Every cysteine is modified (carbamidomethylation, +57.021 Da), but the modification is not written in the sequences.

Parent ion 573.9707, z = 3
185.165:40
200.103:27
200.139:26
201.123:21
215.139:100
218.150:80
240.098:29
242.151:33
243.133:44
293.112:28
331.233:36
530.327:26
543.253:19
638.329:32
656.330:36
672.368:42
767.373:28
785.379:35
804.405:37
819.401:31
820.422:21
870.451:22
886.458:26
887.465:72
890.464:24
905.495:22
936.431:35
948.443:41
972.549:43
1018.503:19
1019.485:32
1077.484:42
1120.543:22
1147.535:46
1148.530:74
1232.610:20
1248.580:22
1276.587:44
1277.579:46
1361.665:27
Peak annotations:
200.14 y2-18
201.12 y2-17
215.14 a2
218.15 y2
243.13 b2
331.23 y3
530.33 y5
543.25 internal-EEQR
638.33 b5-18
656.33 b5
Leading candidate: IEEQRIEYEAQLAK
Estimated confidence: highly likely
Modified residues: none; Calculated monoisotopic mass: 1718.8839 Da; Precursor error: +3.7 ppm; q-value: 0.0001; Protein match: adenylate cyclase (LMXM_05_0050, E9AKA9); Residues: 240-253; Neutral mass: 1718.890 Da

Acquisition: Origin (species): Leishmania mexicana MHOM/GT/2001/U1103. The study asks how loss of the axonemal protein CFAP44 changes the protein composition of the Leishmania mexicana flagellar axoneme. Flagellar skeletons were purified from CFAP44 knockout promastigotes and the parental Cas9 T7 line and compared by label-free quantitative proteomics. The sample: strain: MHOM/GT/2001/U1103 Cas9 T7; material: flagellar skeletons (axonemes) of promastigotes; genotype: parental (Cas9 T7); extract: detergent- and salt-insoluble flagellar skeleton fraction. Digested with trypsin. Mass spectrometer Q Exactive, fragmentation HCD.